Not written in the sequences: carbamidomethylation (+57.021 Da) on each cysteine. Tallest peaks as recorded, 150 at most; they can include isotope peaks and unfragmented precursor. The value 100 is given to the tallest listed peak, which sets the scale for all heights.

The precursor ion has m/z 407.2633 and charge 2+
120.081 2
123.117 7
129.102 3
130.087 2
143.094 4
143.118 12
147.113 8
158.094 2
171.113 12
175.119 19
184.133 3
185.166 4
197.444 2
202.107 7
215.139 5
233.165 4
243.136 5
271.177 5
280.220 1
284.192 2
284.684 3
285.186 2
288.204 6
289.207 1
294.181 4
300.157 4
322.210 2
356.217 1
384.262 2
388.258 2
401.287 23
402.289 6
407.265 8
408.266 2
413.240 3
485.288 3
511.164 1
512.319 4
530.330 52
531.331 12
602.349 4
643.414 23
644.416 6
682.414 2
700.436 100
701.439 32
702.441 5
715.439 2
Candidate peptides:
  LGIELLR [0.99]
Mods: none
Precursor mass error: +0.1 ppm
Bond coverage: 6 of 6
Source protein: ATP-dependent Clp protease ATP-binding subunit ClpA (clpA, P0ABI1)
Protein positions: 512-518
Protein's organism: Escherichia coli
Measured neutral mass: 812.512 Da
Peptide ends: one end was not made by the enzyme
Identified fragments: 175.119 y1 | 288.204 y2 | 401.287 y3 | 530.330 y4 | 643.414 y5 | 322.210 y5²⁺ | 700.436 y6 | 171.113 b2 | 413.240 b4 | 158.094 y1-NH3 | 271.177 y2-NH3 | 384.262 y3-NH3 | 512.319 y4-H2O | 143.118 a2 | 407.265 precursor²⁺ | 215.139 int IE-CO | 243.136 int IE | 300.157 int GIE | 356.217 int IEL | 289.207 y2 iso1 | 402.289 y3 iso1 | 531.331 y4 iso1 | 644.416 y5 iso1 | 701.439 y6 iso1 | 702.441 y6 iso2

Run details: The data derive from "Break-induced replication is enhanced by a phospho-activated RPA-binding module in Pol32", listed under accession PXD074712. The study covers Escherichia coli and Saccharomyces cerevisiae. Sample details: material: recombinant Trx-Pol32 RBM (aa 248-264) fusion protein expressed in E. coli; treatment: in vitro kinase reaction with TAP-tagged Cdc5. For digestion, trypsin was used. Recorded with HCD fragmentation (instrument: Orbitrap Exploris 480).